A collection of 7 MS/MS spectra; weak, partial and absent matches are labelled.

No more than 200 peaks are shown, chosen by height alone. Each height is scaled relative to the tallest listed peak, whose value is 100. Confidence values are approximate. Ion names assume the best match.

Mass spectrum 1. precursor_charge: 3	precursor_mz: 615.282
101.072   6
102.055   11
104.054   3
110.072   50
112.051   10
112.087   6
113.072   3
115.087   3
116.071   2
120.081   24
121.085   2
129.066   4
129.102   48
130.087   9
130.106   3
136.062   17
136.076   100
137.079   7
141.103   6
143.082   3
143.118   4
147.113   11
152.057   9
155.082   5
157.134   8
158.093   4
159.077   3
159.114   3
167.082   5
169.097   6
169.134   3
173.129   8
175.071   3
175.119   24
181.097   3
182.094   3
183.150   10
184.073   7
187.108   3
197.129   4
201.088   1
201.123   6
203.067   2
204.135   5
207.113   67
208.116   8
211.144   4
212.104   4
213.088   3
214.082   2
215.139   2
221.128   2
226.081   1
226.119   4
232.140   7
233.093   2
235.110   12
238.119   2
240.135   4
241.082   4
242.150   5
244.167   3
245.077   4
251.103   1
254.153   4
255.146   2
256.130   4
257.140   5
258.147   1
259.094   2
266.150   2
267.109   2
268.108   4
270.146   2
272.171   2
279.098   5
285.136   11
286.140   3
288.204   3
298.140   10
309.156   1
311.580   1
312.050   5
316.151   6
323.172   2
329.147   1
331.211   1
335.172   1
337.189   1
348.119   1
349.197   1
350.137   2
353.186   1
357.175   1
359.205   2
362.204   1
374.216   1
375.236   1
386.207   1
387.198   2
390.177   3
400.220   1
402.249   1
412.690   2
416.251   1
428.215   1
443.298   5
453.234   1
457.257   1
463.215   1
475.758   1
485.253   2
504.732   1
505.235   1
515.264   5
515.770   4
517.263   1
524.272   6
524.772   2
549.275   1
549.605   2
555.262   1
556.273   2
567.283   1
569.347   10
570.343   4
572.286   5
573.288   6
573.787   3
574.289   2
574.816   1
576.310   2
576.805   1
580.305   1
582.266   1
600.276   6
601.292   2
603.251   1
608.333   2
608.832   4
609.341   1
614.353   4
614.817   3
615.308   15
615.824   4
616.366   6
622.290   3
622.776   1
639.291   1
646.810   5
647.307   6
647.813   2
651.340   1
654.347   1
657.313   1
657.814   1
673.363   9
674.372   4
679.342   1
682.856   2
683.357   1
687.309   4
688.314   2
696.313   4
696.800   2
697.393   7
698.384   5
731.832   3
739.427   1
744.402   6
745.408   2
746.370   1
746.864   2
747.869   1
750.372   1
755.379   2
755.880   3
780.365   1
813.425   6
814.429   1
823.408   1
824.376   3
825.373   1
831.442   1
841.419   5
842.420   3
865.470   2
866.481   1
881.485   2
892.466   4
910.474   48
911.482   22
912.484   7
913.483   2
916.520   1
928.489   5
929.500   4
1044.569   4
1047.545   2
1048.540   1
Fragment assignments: none
Candidate: no reliable match

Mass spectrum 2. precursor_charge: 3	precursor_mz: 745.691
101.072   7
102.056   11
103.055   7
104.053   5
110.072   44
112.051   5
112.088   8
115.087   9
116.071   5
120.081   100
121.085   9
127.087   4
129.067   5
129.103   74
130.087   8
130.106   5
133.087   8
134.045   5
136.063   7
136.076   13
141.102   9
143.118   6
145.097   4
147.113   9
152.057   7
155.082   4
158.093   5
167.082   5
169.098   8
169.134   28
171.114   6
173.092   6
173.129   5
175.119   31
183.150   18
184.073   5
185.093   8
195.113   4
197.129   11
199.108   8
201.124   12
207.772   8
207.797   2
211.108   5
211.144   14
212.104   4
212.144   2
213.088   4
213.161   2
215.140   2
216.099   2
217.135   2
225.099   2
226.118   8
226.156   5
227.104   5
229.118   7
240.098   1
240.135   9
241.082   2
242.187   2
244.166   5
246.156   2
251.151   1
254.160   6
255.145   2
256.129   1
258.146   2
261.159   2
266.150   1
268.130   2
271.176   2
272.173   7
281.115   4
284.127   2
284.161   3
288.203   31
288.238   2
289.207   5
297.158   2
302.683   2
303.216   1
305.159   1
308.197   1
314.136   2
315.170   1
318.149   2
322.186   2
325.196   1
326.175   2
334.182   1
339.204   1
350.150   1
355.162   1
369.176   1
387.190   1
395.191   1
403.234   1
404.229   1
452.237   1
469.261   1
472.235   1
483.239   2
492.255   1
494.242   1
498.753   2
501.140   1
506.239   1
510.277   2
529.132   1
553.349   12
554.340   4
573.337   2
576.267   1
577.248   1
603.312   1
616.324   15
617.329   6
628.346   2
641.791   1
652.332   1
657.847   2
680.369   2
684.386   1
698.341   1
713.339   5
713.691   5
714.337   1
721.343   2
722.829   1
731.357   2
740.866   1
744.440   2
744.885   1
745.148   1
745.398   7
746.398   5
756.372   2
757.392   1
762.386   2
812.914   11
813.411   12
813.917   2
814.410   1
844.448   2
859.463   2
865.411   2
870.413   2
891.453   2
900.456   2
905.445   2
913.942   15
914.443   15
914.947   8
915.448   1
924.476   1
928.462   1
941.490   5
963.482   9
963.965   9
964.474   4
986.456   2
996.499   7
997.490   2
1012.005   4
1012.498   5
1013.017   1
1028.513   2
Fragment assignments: 175.119 y(1); 322.186 y(2); 469.261 y(3); 616.324 y(4); 731.357 y(5); 941.490 y(7); 211.144 b(2); 158.093 y(1)-NH3; 305.159 y(2)-NH3; 713.339 y(5)-H2O; 756.372 y(12)-H3PO4++; 812.914 y(13)-H3PO4++; 913.942 y(15)-H3PO4++; 963.482 y(16)-H3PO4++; 1012.005 y(17)-H3PO4++; 183.150 a(2); 266.150 internal PVS-H2O; 284.161 internal PVS; 102.056 imm. E; 112.088 imm. R-NH3; 120.081 imm. F; 121.085 imm. F M+1; 617.329 y(4) M+1; 714.337 y(5)-H2O M+1; 813.411 y(13)-H3PO4++ M+1; 813.917 y(13)-H3PO4++ M+2; 914.443 y(15)-H3PO4++ M+1; 914.947 y(15)-H3PO4++ M+2; 915.448 y(15)-H3PO4++ M+3; 1012.498 y(17)-H3PO4++ M+1
Candidate: LPVSDISREES[Phospho]PLDFFFR selected as M+1 (confidence 70%) or LPVSDIS[Phospho]REESPLDFFFR selected as M+1 (confidence 25%)

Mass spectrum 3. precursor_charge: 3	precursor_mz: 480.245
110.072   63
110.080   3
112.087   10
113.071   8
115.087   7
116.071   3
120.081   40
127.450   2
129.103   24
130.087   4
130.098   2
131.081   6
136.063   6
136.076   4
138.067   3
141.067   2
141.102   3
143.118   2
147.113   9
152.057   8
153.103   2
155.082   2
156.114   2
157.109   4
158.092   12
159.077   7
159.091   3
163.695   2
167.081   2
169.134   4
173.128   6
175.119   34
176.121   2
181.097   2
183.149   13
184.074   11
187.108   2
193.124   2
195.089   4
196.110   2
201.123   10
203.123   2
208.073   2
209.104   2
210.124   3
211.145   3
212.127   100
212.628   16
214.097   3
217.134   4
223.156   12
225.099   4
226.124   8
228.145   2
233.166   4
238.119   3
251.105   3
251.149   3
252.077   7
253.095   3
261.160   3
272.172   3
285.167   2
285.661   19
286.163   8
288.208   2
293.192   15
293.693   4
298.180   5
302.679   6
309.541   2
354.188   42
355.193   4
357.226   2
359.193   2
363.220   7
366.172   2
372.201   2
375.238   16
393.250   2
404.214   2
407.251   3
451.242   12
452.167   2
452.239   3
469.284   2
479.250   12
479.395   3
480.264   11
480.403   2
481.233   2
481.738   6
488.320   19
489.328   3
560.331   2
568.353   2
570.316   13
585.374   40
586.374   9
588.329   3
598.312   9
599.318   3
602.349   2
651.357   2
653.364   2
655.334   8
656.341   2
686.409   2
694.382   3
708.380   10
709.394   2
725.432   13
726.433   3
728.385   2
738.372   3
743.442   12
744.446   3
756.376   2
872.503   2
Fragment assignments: 175.119 y(1); 288.208 y(2); 375.238 y(3); 488.320 y(4); 585.374 y(5); 293.192 y(5)++; 743.442 y(7); 228.145 b(2); 285.167 b(3); 452.167 b(4); 157.109 y(1)-H2O; 158.092 y(1)-NH3; 357.226 y(3)-H2O; 568.353 y(5)-NH3; 725.432 y(7)-H2O; 363.220 y(7)-H2O++; 872.503 y(8)-H2O; 354.188 b(4)-H3PO4; 451.242 b(5)-H3PO4; 226.124 b(5)-H3PO4++; 598.312 b(6)-H3PO4; 655.334 b(7)-H3PO4; 756.376 b(8)-H3PO4; 112.087 imm. R-NH3; 120.081 imm. F; 176.121 y(1) M+1; 293.693 y(5)++ M+1; 355.193 b(4)-H3PO4 M+1; 489.328 y(4) M+1; 586.374 y(5) M+1; 599.318 b(6)-H3PO4 M+1; 656.341 b(7)-H3PO4 M+1; 726.433 y(7)-H2O M+1; 744.446 y(7) M+1
Candidate: RAGS[Phospho]PFGTPLSIR (confidence 99%)
Mods: phosphorylation on S4
Termini: one end was not made by the enzyme

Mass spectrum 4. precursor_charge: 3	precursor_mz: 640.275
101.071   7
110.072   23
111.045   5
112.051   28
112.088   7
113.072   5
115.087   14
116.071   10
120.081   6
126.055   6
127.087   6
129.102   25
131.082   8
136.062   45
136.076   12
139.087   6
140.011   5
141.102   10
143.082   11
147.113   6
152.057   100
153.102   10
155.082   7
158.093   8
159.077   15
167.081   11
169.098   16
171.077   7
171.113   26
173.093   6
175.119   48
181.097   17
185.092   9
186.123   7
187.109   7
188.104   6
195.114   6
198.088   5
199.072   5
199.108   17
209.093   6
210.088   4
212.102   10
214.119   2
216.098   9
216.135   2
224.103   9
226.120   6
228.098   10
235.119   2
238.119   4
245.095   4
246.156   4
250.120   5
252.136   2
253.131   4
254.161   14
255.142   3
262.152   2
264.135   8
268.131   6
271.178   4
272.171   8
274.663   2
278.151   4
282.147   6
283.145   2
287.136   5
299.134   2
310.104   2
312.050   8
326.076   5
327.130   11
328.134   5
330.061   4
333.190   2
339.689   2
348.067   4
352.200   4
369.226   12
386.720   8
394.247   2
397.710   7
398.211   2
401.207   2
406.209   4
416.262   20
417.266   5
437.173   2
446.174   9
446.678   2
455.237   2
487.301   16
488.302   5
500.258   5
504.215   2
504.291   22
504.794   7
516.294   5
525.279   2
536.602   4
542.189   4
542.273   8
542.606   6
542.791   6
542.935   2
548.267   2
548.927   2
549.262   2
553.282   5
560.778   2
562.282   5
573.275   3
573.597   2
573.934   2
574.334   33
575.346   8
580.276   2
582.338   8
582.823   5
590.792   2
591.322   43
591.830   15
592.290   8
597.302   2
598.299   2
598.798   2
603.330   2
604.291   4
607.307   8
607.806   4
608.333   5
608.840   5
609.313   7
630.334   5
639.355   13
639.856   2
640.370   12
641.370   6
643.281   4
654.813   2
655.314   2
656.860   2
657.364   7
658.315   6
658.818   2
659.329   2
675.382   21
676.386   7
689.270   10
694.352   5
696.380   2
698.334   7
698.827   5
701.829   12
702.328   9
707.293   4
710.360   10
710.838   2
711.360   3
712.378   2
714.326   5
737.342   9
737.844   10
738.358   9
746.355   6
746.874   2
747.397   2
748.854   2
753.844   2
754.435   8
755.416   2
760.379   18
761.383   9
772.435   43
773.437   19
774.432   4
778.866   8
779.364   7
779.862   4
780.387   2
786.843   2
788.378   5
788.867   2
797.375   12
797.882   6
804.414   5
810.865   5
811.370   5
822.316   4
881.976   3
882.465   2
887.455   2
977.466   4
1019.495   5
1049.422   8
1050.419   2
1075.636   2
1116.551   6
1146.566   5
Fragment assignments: 175.119 y(1); 262.152 y(2); 406.209 y(4); 592.290 y(5); 760.379 y(7); 707.293 y(13)++; 199.108 b(2); 504.215 b(5); 158.093 y(1)-NH3; 500.258 y(9)-H3PO4++; 658.315 y(13)-H3PO4++; 701.829 y(14)-H3PO4++; 737.342 y(15)-H3PO4++; 810.865 y(16)-H3PO4++; 181.097 b(2)-H2O; 282.147 b(3)-CH4SO; 171.113 a(2); 112.088 imm. R-NH3; 658.818 y(13)-H3PO4++ M+1; 702.328 y(14)-H3PO4++ M+1; 737.844 y(15)-H3PO4++ M+1; 761.383 y(7) M+1; 811.370 y(16)-H3PO4++ M+1
Candidate: TPM[Oxidation]ASGGSDRT[Phospho]PAWGSSR selected as M+2 (confidence 80%)

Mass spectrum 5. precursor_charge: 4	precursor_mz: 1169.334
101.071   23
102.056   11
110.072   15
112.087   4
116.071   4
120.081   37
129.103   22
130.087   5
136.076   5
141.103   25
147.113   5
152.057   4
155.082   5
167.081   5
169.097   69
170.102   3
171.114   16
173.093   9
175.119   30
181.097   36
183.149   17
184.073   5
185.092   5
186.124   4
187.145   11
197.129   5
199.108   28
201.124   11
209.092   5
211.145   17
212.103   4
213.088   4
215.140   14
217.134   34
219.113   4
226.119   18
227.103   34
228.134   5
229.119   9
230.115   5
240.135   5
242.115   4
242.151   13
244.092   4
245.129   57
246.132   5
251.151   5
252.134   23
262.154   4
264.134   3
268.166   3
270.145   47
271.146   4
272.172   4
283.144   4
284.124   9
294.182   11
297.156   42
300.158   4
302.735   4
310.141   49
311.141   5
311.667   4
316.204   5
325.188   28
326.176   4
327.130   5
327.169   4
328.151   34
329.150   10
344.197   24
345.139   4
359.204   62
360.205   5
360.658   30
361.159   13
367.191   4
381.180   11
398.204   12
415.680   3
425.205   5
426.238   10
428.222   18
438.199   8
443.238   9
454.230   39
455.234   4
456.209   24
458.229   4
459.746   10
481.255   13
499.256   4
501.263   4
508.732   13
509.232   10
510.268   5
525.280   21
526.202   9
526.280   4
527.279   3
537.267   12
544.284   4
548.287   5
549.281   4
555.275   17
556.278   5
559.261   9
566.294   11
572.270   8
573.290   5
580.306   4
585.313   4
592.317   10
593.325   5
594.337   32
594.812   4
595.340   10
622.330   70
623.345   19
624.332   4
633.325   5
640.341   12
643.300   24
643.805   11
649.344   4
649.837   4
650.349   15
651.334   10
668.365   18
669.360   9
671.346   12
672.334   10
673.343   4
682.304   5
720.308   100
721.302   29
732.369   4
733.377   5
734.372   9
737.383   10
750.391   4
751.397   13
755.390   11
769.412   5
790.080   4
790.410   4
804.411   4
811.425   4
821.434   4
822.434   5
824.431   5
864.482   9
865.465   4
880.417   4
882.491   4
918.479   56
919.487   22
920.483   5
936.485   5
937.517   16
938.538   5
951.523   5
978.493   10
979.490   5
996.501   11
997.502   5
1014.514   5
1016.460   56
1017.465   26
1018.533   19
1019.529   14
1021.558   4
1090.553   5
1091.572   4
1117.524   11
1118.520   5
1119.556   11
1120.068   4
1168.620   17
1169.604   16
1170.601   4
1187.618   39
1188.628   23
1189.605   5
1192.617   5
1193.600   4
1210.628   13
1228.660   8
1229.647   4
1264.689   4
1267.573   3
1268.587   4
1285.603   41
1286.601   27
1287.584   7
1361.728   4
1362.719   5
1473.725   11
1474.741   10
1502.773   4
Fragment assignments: 175.119 y(1); 240.135 b(3); 937.517 y(8)-NH3; 1229.647 y(21)-NH3++; 112.087 imm. R-NH3; 120.081 imm. F; 136.076 imm. Y
Candidate: AAPNSNNT[Phospho]FAITFDAAGVRGGSLDFNLISLFPPTYKNRPNGLR (confidence 60%)

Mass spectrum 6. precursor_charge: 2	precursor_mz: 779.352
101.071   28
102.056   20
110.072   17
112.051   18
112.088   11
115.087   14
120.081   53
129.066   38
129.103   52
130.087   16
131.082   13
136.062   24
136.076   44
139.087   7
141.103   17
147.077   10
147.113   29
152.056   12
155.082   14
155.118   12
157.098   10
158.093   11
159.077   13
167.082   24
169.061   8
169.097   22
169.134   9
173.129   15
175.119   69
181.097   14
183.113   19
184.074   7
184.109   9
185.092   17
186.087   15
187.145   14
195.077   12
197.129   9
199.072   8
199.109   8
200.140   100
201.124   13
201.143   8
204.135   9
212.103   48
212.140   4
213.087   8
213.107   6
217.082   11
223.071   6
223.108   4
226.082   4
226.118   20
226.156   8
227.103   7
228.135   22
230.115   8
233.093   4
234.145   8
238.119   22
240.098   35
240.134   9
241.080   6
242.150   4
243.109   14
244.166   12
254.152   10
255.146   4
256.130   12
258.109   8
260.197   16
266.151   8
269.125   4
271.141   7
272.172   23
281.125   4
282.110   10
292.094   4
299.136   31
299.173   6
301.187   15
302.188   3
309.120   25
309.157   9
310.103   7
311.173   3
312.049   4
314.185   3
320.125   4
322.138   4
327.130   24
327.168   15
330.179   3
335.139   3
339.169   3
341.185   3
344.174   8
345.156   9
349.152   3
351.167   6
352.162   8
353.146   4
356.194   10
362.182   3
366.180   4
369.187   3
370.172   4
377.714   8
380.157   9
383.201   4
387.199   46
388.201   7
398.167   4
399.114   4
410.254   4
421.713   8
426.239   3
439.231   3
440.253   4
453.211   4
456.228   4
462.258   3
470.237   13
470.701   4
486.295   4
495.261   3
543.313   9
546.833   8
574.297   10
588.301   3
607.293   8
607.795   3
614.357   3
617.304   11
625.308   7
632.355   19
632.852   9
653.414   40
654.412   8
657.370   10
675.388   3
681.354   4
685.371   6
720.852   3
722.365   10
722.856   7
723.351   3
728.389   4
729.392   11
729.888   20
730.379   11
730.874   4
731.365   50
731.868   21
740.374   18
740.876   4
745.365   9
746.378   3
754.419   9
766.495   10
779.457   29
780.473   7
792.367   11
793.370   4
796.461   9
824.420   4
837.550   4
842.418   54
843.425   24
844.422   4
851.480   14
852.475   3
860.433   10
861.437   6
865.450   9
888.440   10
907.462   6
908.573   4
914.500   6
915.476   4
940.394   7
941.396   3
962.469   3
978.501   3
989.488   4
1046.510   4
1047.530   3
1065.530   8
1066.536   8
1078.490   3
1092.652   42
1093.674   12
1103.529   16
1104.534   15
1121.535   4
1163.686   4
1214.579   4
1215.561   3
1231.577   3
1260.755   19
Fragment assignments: 175.119 y(1); 387.199 y(3); 940.394 y(8); 470.701 y(8)++; 228.135 b(2); 356.194 b(3); 470.237 b(5); 617.304 b(6); 842.418 b(9); 989.488 b(10); 158.093 y(1)-NH3; 369.187 y(3)-H2O; 370.172 y(3)-NH3; 745.365 y(7)-H3PO4; 421.713 y(8)-H3PO4++; 1046.510 y(10)-H3PO4; 1103.529 y(11)-H3PO4; 339.169 b(3)-NH3; 453.211 b(5)-NH3; 200.140 a(2); 226.118 internal PGA; 243.109 internal QGG; 299.173 internal IQG; 101.071 imm. Q; 112.088 imm. R-NH3; 120.081 imm. F; 201.143 a(2) M+1; 388.201 y(3) M+1; 843.425 b(9) M+1; 844.422 b(9) M+2; 941.396 y(8) M+1; 1104.534 y(11)-H3PO4 M+1
Candidate: NIQGGFPGAFT[Phospho]PDR selected as M+1 (confidence 80%) or NIQ[Deamidated]GGFPGAFT[Phospho]PDR (confidence 15%)

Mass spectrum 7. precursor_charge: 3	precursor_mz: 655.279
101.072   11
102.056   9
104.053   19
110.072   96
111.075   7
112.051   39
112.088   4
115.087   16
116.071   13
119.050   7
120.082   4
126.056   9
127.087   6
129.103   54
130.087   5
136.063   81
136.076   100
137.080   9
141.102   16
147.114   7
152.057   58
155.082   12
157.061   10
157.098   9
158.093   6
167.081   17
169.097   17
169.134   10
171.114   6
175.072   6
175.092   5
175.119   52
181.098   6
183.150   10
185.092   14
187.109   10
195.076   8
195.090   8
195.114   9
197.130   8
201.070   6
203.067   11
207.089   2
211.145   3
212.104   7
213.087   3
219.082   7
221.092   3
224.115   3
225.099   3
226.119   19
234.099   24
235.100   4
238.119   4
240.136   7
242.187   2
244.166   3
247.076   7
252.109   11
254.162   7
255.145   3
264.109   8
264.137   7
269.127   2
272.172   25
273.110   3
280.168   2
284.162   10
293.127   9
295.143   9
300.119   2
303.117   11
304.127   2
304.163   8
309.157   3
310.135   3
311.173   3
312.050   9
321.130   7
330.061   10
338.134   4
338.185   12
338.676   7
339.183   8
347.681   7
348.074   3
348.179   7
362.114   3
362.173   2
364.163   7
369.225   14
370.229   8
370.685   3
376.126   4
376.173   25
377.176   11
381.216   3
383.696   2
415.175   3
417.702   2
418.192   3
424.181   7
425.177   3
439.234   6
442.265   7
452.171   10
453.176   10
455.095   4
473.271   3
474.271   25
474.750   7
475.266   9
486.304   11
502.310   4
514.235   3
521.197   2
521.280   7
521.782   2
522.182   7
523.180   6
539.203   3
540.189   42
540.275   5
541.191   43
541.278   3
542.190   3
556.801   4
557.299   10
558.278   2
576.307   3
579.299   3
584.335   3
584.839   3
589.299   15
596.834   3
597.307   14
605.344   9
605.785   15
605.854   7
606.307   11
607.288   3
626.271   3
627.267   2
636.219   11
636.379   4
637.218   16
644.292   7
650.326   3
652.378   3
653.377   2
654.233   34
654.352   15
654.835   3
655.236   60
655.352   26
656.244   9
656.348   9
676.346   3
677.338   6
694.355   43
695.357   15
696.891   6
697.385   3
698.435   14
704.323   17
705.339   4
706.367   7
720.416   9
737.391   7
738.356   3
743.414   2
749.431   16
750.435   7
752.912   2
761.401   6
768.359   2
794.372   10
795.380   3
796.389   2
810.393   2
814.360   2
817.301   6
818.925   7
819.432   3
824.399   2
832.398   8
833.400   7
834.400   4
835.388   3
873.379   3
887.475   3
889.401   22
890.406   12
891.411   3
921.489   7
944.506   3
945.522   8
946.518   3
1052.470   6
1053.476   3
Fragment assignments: 175.119 y(1); 304.163 y(2); 474.271 y(4); 589.299 y(5); 704.323 y(6); 889.401 y(8); 1052.470 y(9); 203.067 b(2); 158.093 y(1)-NH3; 814.360 y(7)-H2O; 644.292 b(6)-H3PO4; 175.072 a(2); 101.072 imm. Q; 102.056 imm. E; 112.088 imm. R-NH3; 136.076 imm. Y; 137.080 imm. Y M+1; 890.406 y(8) M+1; 891.411 y(8) M+2; 1053.476 y(9) M+1
Candidate: SDEKTT[Phospho]PAYGQDDGIER selected as M+2 (confidence 65%) or SDEKT[Phospho]TPAYGQDDGIER selected as M+2 (confidence 25%)

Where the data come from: The sample originates from Neurospora crassa. Cleavage enzyme: trypsin. Instrument for these spectra: Q Exactive.